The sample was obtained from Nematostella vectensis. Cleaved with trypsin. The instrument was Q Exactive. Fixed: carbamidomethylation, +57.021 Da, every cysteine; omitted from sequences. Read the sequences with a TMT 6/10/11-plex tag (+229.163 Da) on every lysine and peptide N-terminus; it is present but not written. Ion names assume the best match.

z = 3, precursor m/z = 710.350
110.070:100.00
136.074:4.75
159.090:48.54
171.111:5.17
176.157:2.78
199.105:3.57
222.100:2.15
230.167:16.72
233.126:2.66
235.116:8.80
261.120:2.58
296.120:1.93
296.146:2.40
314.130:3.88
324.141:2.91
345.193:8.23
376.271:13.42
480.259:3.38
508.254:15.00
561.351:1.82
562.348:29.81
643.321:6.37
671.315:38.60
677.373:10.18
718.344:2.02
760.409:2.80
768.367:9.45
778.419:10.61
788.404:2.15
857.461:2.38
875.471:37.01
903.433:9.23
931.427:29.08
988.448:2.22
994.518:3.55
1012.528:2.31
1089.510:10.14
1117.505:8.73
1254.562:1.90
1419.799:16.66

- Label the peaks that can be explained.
  110.070 imm. H; 136.074 imm. Y; 159.090 imm. W; 171.111 internal PT-CO; 199.105 internal PT; 230.167 cleaved tag; 233.126 internal YP-CO; 235.116 internal HP; 261.120 internal YP; 296.120 internal PTD-H2O; 296.146 internal WH-CO; 314.130 internal PTD; 324.141 internal WH; 345.193 b1; 376.271 y1; 480.259 a2; 508.254 b2; 562.348 y2; 643.321 a3; 671.315 b3; 677.373 y3; 760.409 y4-H2O; 768.367 b4; 778.419 y4; 857.461 y5-H2O; 875.471 y5; 903.433 a5; 931.427 b5; 994.518 y6-H2O; 1012.528 y6; 1089.510 a6; 1117.505 b6; 1254.562 b7

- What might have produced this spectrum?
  {"DYYPYWHPTDWK": 0.99}

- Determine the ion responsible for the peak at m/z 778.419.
  m/z 778.419 is y4: the last 4 residues (TDWK), charge 1+.